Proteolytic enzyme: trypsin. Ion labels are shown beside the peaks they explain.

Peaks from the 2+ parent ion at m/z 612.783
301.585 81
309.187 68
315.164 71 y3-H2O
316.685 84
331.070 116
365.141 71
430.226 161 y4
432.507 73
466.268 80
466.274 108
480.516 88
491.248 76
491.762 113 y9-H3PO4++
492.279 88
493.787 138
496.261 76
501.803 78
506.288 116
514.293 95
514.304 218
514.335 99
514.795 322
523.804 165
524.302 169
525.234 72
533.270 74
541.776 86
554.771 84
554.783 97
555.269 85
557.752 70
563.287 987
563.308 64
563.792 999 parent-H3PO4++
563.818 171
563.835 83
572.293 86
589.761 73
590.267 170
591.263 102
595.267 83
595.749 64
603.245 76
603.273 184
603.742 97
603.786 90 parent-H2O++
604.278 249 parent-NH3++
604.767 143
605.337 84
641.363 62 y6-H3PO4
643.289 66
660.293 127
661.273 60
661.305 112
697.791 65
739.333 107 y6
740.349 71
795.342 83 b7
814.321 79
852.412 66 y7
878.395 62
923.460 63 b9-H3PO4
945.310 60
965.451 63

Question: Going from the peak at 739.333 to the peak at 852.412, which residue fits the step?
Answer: That is a gap of 113.079, so it matches leucine or isoleucine (L/I) (residue mass 113.084).

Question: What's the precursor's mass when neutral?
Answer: 1223.551 Da. Working: subtract the proton mass 1.00728 from the m/z, then multiply by 2.

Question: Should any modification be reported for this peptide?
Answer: Yes, list phosphorylation on T7.

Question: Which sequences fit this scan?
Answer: GSNNLKT[Phospho]PEGK (0.99)

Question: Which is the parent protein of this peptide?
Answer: Elongin-A (ELOA, Q14241), residues 365 to 375.

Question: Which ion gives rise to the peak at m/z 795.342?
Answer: m/z: 795.342 | Ion: b7 | Description: the first 7 residues (GSNNLKT), charge 1+

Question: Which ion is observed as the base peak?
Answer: What appears at m/z 563.792 is parent-H3PO4++, namely the whole peptide after loss of phosphoric acid.